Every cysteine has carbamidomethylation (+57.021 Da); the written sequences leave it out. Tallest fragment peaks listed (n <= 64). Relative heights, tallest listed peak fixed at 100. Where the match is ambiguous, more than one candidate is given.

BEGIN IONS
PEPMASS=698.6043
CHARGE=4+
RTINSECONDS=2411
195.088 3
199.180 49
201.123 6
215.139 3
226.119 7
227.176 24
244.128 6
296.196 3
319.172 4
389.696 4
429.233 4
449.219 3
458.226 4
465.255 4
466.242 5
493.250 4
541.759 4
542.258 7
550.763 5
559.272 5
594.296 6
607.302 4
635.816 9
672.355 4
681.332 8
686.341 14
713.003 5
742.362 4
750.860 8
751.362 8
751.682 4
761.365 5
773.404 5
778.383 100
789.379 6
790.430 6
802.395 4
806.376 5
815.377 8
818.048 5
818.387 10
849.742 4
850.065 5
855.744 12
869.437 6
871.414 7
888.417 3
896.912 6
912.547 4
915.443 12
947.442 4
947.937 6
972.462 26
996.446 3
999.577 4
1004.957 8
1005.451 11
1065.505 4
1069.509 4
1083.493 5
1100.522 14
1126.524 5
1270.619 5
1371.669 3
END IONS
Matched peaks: GH internal = 195.088; a2 = 199.180; LS internal = 201.123; b2 = 227.176; DK internal = 244.128; y3 = 319.172; y7(2+) = 389.696; LSLD internal = 429.233; y4-17 = 449.219; y8(2+) = 458.226; y4 = 466.242; y10-18(2+) = 541.759; y10-17(2+) = 542.258; y10(2+) = 550.763; y5 = 594.296; y11(2+) = 607.302; y12(2+) = 635.816; y6 = 681.332; y13(2+) = 686.341; y19(3+) = 713.003; y14(2+) = 750.860; y14(2+) isotope = 751.362; y7-17 = 761.365; y7 = 778.383; y15-18(2+) = 806.376; y15(2+) = 815.377; y22(3+) = 818.048; y22(3+) isotope = 818.387; y23(3+) = 855.744; y16(2+) = 896.912; y8 = 915.443; y17(2+) = 947.442; y17(2+) isotope = 947.937; y9 = 972.462; y18-17(2+) = 996.446; b9 = 999.577; y18(2+) = 1004.957; y18(2+) isotope = 1005.451; y10-17 = 1083.493; y10 = 1100.522; y20(2+) = 1126.524; y12 = 1270.619; y13 = 1371.669
Putative peptide: LILSLDKDTYEETGLQGHPSQFSGR
Reliability: 0.99
Modified residues: none; Organism: Homo sapiens; Neutral mass: 2790.388 Da; Stretches of unproven order: S4-L5, S23-R25

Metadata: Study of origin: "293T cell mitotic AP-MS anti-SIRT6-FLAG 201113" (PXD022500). The specimen is from Homo sapiens. Sample details: strain: HEK293T; material: cells; treatment: paclitaxel (mitotic arrest); time: mitosis; medium: DMEM with 10% fetal bovine serum; extract: anti-FLAG immunoprecipitation, in-gel digest. The proteins had been digested by trypsin. The spectra come from Q Exactive HF, and fragmentation was by HCD.